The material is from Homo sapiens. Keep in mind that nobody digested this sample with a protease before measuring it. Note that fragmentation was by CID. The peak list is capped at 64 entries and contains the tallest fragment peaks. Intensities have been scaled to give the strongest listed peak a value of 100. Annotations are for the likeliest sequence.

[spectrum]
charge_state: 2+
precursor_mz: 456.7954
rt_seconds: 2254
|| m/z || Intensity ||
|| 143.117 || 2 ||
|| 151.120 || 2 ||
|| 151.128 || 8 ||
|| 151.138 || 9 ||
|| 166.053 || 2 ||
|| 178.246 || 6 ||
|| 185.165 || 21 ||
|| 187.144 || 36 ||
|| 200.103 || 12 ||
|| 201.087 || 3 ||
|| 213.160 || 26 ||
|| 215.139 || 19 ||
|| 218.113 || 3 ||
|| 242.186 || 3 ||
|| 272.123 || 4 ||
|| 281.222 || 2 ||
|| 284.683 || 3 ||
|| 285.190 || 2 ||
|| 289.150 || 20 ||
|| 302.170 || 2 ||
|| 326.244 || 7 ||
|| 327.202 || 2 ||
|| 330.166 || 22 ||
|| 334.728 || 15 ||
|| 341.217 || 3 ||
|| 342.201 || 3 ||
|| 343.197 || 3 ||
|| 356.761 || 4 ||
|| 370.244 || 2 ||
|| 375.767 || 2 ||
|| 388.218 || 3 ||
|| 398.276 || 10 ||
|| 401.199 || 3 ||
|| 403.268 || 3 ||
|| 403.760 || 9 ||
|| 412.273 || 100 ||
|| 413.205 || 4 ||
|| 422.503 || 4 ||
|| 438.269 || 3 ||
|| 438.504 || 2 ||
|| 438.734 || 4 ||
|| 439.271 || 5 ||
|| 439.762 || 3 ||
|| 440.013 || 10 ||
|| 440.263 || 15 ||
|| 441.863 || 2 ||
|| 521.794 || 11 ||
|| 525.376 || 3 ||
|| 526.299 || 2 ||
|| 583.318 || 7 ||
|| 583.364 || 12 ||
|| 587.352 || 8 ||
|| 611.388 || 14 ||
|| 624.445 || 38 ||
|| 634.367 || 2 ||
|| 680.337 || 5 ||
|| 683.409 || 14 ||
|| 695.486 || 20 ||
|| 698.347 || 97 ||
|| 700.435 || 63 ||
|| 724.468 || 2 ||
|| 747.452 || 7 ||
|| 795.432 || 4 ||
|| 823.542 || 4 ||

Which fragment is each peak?
ion	m/z
y2 +QA	218.113
y3 +A	289.150
y4 +V	388.218
y6 +KA	587.352
y7 +L	700.435
b2 +VL	213.160
b3 +L	326.244
b5 +KA	525.376
b6 +V	624.445
b7 +A	695.486
b8 +Q	823.542
b8++	412.273
y2-H2O	200.103
y2-NH3	201.087
y3-NH3	272.123
y7-NH3	683.409
b8-H2O++	403.268
b8-NH3++	403.760
a2	185.165
internal-LK	242.186
internal-KAVA	370.244

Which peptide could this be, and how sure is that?
VLLKAVAQA - 99%
Probably mixed in: TLDGSLHAV, charge 2, m/z 456.74; its peaks: b2 215.139, b3 330.166, y5 526.299, y6 583.318, y7 698.347